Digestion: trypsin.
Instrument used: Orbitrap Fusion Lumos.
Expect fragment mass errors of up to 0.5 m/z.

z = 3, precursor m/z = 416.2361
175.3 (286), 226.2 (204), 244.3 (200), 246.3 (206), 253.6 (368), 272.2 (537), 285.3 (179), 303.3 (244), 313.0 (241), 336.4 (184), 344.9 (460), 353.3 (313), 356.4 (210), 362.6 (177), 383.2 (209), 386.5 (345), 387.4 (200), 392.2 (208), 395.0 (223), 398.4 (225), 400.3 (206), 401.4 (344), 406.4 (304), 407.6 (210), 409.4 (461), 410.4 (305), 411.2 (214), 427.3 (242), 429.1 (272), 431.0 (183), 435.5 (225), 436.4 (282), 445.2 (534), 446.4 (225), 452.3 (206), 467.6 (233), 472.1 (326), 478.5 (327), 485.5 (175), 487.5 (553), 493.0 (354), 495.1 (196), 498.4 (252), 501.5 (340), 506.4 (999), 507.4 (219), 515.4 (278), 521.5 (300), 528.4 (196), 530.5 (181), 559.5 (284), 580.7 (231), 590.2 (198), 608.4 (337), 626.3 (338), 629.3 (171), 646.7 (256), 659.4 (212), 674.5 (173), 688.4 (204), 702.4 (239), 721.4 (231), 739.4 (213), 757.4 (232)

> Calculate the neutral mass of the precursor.
Neutral mass: 1245.686 Da; formula: (m/z − 1.00728) × 3.

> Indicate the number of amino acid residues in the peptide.
The peptide is 10 residues long.

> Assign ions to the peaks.
246.3 y2 +VK
559.5 y5 +LSL
674.5 y6 +D
688.4 b5
344.9 b5++
401.4 b6++ +L
501.5 b8++ +SL
427.3 b3-H2O
445.2 b3 or b7++

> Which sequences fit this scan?
C(cam)RKQDLSLVK (90%)

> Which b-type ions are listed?
b5, b6 and b8.